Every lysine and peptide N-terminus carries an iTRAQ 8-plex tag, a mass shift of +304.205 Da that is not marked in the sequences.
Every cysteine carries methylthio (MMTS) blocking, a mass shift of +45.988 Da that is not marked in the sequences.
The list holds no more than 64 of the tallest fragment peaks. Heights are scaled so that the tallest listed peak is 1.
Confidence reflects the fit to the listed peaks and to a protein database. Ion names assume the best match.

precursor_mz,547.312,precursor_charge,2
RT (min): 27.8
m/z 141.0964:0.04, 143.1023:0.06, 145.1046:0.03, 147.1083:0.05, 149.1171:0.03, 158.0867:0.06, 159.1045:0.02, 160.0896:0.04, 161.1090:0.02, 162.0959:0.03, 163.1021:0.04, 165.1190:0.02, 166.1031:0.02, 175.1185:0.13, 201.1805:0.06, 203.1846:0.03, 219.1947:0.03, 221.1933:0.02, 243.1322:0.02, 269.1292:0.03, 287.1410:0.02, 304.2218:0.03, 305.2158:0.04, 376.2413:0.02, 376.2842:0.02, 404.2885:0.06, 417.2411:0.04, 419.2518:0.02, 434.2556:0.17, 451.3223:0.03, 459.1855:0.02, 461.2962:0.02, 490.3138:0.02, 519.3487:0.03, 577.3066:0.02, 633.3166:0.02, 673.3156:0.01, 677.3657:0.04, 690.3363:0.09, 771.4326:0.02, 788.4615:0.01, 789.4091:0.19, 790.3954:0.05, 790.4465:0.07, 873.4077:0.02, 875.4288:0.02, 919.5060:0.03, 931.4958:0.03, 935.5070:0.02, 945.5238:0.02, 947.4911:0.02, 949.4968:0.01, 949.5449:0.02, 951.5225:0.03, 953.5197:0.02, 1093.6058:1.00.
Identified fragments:
175.1185	y1 +R
417.2411	y3 +IE
633.3166	y5 +SE
690.3363	y6 +G
404.2885	b1 +V
461.2962	b2 +G
677.3657	b4 +SE
790.4465	b5 +I
919.5060	b6 +E
673.3156	y6-NH3
376.2842	a1
1093.6058	precursor
Peptide call: VGSEIER - very strong
Modifications: only the fixed ones
Molecular formula: C39[13C]7H80N13[15N]O16
Backbone bonds with an ion: 5 of 6
Taxon: Homo sapiens
Precursor neutral mass: 1092.609 Da

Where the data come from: The specimen is from Homo sapiens. Experimental condition: strain: Calu-3; material: cells. Digestion: trypsin. Analysis was carried out on TripleTOF 5600.